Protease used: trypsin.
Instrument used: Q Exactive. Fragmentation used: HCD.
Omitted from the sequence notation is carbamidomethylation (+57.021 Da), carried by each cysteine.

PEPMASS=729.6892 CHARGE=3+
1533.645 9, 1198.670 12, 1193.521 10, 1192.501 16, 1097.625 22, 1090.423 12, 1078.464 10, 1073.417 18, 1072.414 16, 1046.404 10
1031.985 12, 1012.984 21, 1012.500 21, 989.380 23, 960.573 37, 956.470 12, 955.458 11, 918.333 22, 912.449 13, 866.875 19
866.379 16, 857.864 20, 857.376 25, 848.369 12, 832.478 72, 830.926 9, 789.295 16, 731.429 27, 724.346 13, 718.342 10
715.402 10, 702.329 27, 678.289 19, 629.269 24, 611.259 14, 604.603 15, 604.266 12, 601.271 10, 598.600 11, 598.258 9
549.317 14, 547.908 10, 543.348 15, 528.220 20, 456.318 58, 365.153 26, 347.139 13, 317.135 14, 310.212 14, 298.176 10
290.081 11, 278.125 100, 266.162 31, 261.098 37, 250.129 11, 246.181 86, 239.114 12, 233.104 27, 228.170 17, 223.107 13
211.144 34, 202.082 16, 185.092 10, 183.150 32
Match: (+26)-HNSYTCEATHKTSTSPIVK [leaning, 75%]
Neutral mass: 2186.046 Da
Labelled peaks:
246.18  y2
456.32  y4
543.35  y5
731.43  y7
832.48  y8
960.57  y9
1097.63  y10
549.32  y10^2
1198.67  y11
955.46  y17^2
1012.50  y18^2
278.13  b2
365.15  b3
528.22  b4
629.27  b5
789.30  b6
918.33  b7
989.38  b8
1090.42  b9
678.29  b11^2
866.38  b15^2
228.17  y2-H2O
261.10  b2-NH3
347.14  b3-H2O
611.26  b5-H2O
1072.41  b9-H2O
1073.42  b9-NH3
857.38  b15-H2O^2
857.86  b15-NH3^2
250.13  a2
601.27  a5
183.15  internal PI-CO
185.09  internal SP
202.08  internal NS
211.14  internal PI
239.11  internal TH
266.16  internal HK
290.08  internal CE
298.18  internal SPI
310.21  internal PIV
866.88  b15^2 isotope